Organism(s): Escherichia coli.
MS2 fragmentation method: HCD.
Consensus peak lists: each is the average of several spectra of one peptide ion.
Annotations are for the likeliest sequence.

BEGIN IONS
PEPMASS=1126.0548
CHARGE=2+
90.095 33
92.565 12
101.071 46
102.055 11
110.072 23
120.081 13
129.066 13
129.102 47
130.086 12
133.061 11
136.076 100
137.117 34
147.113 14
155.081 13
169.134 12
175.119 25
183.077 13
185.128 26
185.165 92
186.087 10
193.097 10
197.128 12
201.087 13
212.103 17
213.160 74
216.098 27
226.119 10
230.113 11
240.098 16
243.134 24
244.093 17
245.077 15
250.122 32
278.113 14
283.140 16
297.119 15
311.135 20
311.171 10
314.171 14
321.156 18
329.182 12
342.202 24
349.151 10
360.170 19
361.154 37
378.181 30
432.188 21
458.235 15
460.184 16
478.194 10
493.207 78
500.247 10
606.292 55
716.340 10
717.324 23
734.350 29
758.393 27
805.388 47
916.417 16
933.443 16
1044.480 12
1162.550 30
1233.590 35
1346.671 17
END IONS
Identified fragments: 147.113 is y(1) +K | 250.122 is y(2) +C | 378.181 is y(3) +Q | 493.207 is y(4) +D | 606.292 is y(5) +I | 734.350 is y(6) +Q | 805.388 is y(7) +A | 933.443 is y(8) +Q | 1162.550 is y(10) +TQ | 1233.590 is y(11) +A | 1346.671 is y(12) +L | 213.160 is b(2) +VL | 342.202 is b(3) +E | 129.102 is y(1)-H2O | 130.086 is y(1)-NH3 | 360.170 is y(3)-H2O | 361.154 is y(3)-NH3 | 716.340 is y(6)-H2O | 717.324 is y(6)-NH3 | 916.417 is y(8)-NH3 | 1044.480 is y(9)-NH3 | 185.165 is a(2) | 129.066 is AG internal | 183.077 is EA-H2O internal | 185.128 is LA internal | 186.087 is AGG internal | 201.087 is EA internal | 212.103 is TQ-H2O internal | 216.098 is SQ internal | 230.113 is TQ internal | 243.134 is LE internal | 244.093 is DQ internal | 278.113 is GGY internal | 311.171 is SQL-H2O internal | 314.171 is LEA internal | 329.182 is SQL internal | 349.151 is AGGY internal | 460.184 is IDQC internal | 101.071 is immonium Q | 102.055 is immonium E | 136.076 is immonium Y
Match: VLEAGGYSQLATQQAQIDQCK (99%)
Molecular formula: C95H155N27O34S | Organism: Escherichia coli | Order not shown by the fragments: V1-L2, A4-Q9, T12-Q13